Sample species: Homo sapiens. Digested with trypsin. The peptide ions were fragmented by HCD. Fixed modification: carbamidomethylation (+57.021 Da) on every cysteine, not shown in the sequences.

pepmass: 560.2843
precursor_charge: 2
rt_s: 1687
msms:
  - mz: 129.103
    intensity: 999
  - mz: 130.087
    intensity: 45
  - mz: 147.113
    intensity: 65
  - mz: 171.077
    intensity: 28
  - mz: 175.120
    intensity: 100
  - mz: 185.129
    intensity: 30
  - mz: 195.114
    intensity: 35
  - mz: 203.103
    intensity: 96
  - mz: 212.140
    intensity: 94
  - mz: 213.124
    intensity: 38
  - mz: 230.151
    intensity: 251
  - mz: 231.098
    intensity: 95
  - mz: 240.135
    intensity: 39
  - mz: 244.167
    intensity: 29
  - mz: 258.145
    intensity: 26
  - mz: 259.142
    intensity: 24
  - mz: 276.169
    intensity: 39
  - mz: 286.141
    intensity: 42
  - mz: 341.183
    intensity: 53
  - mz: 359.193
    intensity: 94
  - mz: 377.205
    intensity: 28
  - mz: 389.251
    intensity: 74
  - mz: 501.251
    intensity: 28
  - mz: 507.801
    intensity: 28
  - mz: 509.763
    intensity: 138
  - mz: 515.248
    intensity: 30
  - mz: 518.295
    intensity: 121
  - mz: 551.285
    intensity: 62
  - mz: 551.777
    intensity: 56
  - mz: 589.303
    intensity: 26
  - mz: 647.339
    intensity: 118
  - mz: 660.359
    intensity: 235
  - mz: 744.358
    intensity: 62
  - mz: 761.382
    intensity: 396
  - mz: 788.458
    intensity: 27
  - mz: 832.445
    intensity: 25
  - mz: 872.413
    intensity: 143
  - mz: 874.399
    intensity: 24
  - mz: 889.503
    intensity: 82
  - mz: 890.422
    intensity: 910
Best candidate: TKENEELTR (0.99)
Modified residues: none | Elemental formula: C45H78N14O19 | Mass error: -2.4 ppm | Matched intensity: 59%
Assigned peaks:
* 175.120 = y(1)
* 276.169 = y(2)
* 389.251 = y(3)
* 518.295 = y(4)
* 647.339 = y(5)
* 761.382 = y(6)
* 890.422 = y(7)
* 509.763 = y(8)(2+)
* 230.151 = b(2)
* 359.193 = b(3)
* 259.142 = y(2)-NH3
* 744.358 = y(6)-NH3
* 872.413 = y(7)-H2O
* 501.251 = y(8)-NH3(2+)
* 212.140 = b(2)-H2O
* 213.124 = b(2)-NH3
* 341.183 = b(3)-H2O
* 551.285 = prec-H2O(2+)
* 551.777 = prec-NH3(2+)
* 240.135 = int. KE-H2O
* 258.145 = int. KE